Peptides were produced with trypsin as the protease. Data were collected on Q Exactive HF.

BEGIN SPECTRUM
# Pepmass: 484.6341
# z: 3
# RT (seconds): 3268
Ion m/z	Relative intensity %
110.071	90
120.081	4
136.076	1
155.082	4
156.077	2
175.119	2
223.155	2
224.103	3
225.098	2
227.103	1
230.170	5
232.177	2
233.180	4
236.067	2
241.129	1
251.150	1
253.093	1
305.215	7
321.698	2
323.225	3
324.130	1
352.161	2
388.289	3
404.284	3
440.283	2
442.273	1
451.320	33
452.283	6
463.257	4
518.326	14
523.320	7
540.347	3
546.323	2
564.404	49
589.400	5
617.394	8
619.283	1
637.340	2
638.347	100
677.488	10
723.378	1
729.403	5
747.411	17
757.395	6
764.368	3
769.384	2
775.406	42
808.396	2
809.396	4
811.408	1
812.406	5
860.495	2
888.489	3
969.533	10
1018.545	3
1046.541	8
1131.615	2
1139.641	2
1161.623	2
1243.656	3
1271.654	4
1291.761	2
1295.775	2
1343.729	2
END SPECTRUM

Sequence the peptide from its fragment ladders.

With m/z 484.6341 and charge 3+, the precursor has a neutral mass of 1450.880 Da.

y series, read from the C-terminus, beginning at water plus a proton (19.018):
y1 451.320: +432.302 = K(+304.21)
y2 564.404: +113.084 = L/I
y3 677.488: +113.084 = L/I
From the last y ion to the whole peptide (MH+): 774.40 = an unresolved gap

Here is the b series, read from the N-terminus and starting from a proton (1.007):
b1 452.283: +451.276 = F with the terminal +304.21
b2 523.320: +71.037 = A
b3 638.347: +115.027 = D
b4 775.406: +137.059 = H
b5 888.489: +113.083 = L/I
Beyond the last b ion, up to the whole peptide (MH+, less water): 545.39 = maybe K(+304.21) + L/I; order not shown

The matched peptide reads (+304.21)-FADHILK(+304.21) and has a calculated mass of 1450.879 Da. The steps do not tell L from I, so the letters chosen there are not shown by the ladders.

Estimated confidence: very strong
Fragment annotation: 638.347 (b(3)+); 110.071 (H immonium); 564.404 (y(2)+); 775.406 (b(4)+); 451.320 (y(1)+); 747.411 (a(4)+); 677.488 (y(3)+); 305.215 (intact tag); 523.320 (b(2)+); 452.283 (b(1)+); 757.395 (b(4)-H2O+); 120.081 (F immonium); 888.489 (b(5)+); 860.495 (a(5)+); 223.155 (int(HI-CO)); 225.098 (int(DH-CO)); 251.150 (int(HI)); 324.130 (int(ADH)); 253.093 (int(DH))